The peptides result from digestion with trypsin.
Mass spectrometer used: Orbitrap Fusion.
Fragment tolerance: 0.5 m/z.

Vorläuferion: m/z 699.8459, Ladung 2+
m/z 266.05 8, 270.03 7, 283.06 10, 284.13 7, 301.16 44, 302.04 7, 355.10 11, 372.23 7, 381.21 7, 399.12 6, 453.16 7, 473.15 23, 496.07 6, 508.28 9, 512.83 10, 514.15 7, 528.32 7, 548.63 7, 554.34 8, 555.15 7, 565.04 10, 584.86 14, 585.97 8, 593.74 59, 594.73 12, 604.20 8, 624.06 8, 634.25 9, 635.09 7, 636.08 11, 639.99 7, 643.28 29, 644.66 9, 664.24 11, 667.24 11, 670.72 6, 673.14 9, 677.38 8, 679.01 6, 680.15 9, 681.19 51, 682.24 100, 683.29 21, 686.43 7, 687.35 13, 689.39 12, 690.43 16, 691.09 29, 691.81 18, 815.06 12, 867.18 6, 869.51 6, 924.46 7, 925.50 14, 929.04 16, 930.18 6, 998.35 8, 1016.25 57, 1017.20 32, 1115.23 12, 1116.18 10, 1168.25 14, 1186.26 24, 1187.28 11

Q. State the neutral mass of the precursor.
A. 1397.677 Da, where the mass equals 2 times (m/z − 1.00728).

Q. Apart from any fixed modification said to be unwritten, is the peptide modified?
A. The answer is no.

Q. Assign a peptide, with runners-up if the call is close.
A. LVGISNDSVDDHK, 0.99

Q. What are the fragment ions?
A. y2-H2O (266.05), b3 (270.03), a4 (355.10), y4-H2O (496.07), y4 (514.15), y10(2+) (565.04), y11(2+) (593.74), y12(2+) (643.28), b7-H2O (681.19), parent-H2O(2+) (690.43), y7 (815.06), b9-H2O (867.18), y8 (929.04), y8 M+1 (930.18), y9-H2O (998.35), y9 (1016.25), y9 M+1 (1017.20), b11 (1115.23), b11 M+1 (1116.18), y11-H2O (1168.25), y11 (1186.26), y11 M+1 (1187.28)

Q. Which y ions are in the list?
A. y4, y7, y8, y9, y10, y11 and y12.

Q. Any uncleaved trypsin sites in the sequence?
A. No site was missed.

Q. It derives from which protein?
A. Peroxiredoxin (KP509_23G037600, A0A8T2S1Z6), residues 67 to 79.